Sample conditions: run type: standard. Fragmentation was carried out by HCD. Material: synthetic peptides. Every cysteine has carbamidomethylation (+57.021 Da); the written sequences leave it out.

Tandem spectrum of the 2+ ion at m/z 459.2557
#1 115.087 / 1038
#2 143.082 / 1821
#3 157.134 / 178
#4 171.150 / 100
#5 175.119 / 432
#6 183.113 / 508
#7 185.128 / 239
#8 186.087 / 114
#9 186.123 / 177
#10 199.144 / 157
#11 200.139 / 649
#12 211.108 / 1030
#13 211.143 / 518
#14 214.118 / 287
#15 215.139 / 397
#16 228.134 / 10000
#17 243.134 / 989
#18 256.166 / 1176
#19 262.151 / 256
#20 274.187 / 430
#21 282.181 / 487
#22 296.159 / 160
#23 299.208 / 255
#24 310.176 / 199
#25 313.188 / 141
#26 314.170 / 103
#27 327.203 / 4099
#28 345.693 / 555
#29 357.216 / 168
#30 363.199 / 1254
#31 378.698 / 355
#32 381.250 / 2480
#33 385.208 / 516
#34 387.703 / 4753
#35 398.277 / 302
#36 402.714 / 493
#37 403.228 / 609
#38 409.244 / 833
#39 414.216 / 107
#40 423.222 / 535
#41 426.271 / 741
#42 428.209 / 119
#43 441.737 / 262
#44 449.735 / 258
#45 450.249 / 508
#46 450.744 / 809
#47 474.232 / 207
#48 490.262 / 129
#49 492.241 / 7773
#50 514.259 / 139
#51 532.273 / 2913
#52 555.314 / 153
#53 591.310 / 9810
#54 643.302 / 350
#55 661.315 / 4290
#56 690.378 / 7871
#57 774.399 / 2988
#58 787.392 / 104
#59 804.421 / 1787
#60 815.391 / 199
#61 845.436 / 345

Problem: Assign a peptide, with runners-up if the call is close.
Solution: LNVVETSR
Certainty: near certain
Runners-up: n/a

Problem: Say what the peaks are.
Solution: 175.12 = y1 +R | 262.15 = y2 +S | 363.20 = y3 +T | 492.24 = y4 +E | 591.31 = y5 +V | 296.16 = y5²⁺ | 690.38 = y6 +V | 345.69 = y6²⁺ | 804.42 = y7 +N | 402.71 = y7²⁺ | 228.13 = b2 +LN | 327.20 = b3 +V | 426.27 = b4 +V | 555.31 = b5 +E | 474.23 = y4-H2O | 787.39 = y7-NH3 | 211.11 = b2-NH3 | 310.18 = b3-NH3 | 409.24 = b4-NH3 | 200.14 = a2 | 299.21 = a3 | 398.28 = a4 | 450.25 = prec-H2O²⁺ | 450.74 = prec-NH3²⁺ | 171.15 = internal VV-CO | 186.12 = internal NV-CO | 199.14 = internal VV | 214.12 = internal NV | 313.19 = internal NVV

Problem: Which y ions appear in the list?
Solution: y1, y2, y3, y4, y5, y6 and y7.

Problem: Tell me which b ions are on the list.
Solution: b2, b3, b4 and b5.